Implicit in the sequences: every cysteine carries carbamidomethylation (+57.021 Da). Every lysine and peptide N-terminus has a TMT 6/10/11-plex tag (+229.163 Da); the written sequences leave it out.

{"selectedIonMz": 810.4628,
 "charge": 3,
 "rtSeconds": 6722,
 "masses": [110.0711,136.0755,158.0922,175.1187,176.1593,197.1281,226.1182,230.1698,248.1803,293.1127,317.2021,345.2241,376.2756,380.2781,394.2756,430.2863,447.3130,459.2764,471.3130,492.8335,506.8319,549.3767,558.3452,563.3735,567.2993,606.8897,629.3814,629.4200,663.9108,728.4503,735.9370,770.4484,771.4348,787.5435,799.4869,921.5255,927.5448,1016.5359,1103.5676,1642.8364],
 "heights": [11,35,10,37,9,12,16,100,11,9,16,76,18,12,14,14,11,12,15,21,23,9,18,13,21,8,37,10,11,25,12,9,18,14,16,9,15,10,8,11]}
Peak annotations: y1 at 175.1187, y3 at 345.2241, y7 at 771.4348, y10 at 1016.5359, y11 at 1103.5676, y17 at 1642.8364, b1 at 317.2021, b2 at 430.2863, b3 at 787.5435, b3^2+ at 394.2756, b5^2+ at 471.3130, b6^2+ at 506.8319, b7^2+ at 563.3735, b8^2+ at 606.8897, b9^2+ at 663.9108, b11^2+ at 735.9370, y1-17 at 158.0922, b12-18^2+ at 770.4484, PGA internal at 226.1182, cleaved tag at 230.1698
Peptide call: SLKPGALSNSGSTPTIDGLR
Probability correct: 0.99
Other possibilities: n/a
Modifications: only the fixed ones
Intensity explained: 58%
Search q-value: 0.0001
Organism: Sus scrofa
Observed mass: 2428.367 Da

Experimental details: Derived from Sus scrofa domesticus. Recorded for this sample: material: lung tissue; tmt mix: control and hydrogen sulfide inhalation lung samples; fraction: fraction 4. Digestion protease: trypsin. How were the spectra acquired? On Orbitrap Fusion Lumos, using HCD.